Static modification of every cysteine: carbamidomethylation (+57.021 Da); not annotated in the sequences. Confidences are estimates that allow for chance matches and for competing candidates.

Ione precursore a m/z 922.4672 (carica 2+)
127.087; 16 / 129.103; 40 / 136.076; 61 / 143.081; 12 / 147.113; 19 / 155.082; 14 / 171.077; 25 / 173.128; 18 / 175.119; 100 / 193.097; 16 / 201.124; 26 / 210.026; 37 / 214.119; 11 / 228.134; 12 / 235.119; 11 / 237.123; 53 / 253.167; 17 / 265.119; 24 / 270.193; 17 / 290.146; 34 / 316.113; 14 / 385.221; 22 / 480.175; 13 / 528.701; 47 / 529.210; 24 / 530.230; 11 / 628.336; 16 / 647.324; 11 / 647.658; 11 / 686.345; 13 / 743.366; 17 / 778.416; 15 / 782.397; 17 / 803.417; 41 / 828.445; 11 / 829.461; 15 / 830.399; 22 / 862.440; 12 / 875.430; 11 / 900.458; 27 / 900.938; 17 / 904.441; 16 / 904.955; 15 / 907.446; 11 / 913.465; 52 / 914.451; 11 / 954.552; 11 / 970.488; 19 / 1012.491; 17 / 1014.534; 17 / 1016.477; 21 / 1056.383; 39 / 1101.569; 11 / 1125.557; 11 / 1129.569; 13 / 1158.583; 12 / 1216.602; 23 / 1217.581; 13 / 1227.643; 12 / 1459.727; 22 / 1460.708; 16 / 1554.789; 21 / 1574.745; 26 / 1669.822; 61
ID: LRN(deam)ATASLWSGPGLEDR
Posterior probability: 99%
Modified residues: deamidation on N3
Elemental formula: C79H126N24O27
Theoretical neutral mass: 1842.9224 Da
Error: -1.4 ppm
Species: Homo sapiens
Neutral mass: 1842.920 Da
Order taken from the database: L1-R2, A4-A6, P12-E15
Annotation: y1 (175.119); b16 (1669.822); parent-18^2 (913.465); y2 (290.146); y15 (1574.745); y11 (1216.602); b3 (385.221); y8 (830.399); y14 (1459.727); y9 (1016.477); b15 (1554.789); y7 (743.366); b2-17 (253.167); b9 (1014.534); b2 (270.193); b6 (628.336); y6 (686.345); y10 (1129.569); b11 (1158.583); b8 (828.445); b10 (1101.569)

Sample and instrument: Organism: Homo sapiens. Recorded for this sample: material: lung tissue; clinical group: adjacent non-malignant lung tissue; method: nanoLC-MS/MS, Q Exactive Plus, data-dependent, label-free. Enzymatic digestion was performed using trypsin. Fragmentation was done with HCD.